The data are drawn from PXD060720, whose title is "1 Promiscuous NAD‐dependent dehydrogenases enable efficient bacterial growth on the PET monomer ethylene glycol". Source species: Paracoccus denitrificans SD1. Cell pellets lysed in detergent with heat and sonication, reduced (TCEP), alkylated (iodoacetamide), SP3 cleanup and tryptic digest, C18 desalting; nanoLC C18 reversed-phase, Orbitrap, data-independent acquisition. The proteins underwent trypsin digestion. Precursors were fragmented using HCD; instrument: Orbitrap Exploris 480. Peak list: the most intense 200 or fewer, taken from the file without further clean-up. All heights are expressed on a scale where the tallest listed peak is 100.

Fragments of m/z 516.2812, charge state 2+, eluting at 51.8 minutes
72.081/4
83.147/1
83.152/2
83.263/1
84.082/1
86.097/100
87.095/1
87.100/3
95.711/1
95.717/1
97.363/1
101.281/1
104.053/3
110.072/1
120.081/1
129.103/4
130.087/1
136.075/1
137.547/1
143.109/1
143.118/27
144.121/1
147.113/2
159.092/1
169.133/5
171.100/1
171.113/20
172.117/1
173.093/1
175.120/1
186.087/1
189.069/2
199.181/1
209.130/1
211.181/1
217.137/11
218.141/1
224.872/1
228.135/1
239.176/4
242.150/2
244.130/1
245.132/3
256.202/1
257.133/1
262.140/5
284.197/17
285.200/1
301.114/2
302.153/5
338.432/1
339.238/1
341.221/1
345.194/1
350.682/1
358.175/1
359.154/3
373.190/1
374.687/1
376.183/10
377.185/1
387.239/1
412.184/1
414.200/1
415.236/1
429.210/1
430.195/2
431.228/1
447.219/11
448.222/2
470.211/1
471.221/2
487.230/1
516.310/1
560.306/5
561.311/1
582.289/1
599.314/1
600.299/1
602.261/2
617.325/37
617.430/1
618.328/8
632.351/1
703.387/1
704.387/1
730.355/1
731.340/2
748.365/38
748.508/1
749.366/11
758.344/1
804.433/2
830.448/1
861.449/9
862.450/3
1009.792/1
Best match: GLIMGLANDK
Probability: 99%
Formula: C44H78N12O14S
Theoretical neutral mass: 1030.5481 Da
Intensity explained: 90%
Bonds covered: 8 of 9
Protein match: Enoyl-[acyl-carrier-protein] reductase [NADH] (Pden_0857, A1B0C5)
Observed mass: 1030.548 Da
Residues the ladder does not order: G1-L2
Peaks accounted for: immonium K-NH3 = 84.082, immonium L/I = 86.097, immonium L/I isotope = 87.100, immonium M = 104.053, y1-H2O = 129.103, y1-NH3 = 130.087, a2 = 143.118, a2 isotope = 144.121, y1 = 147.113, b2 = 171.113, b2 isotope = 172.117, int AN = 186.087, int MG = 189.069, int IM-CO = 217.137, int IM-CO isotope = 218.141, int GLA = 242.150, y2-H2O = 244.130, int IM = 245.132, a3 = 256.202, y2 = 262.140, b3 = 284.197, b3 isotope = 285.200, int AND = 301.114, int IMG = 302.153, y3-H2O = 358.175, y3-NH3 = 359.154, int MGLA = 373.190, y7++ = 374.687, y3 = 376.183, y3 isotope = 377.185, a4 = 387.239, int LAND = 414.200, b4 = 415.236, y4-H2O = 429.210, y4-NH3 = 430.195, y8++ = 431.228, y4 = 447.219, y4 isotope = 448.222, y5 = 560.306, y5 isotope = 561.311, y6-H2O = 599.314, y6-NH3 = 600.299, y6 = 617.325, y6 isotope = 618.328, y7-H2O = 730.355, y7-NH3 = 731.340, y7 = 748.365, y7 isotope = 749.366, y8 = 861.449, y8 isotope = 862.450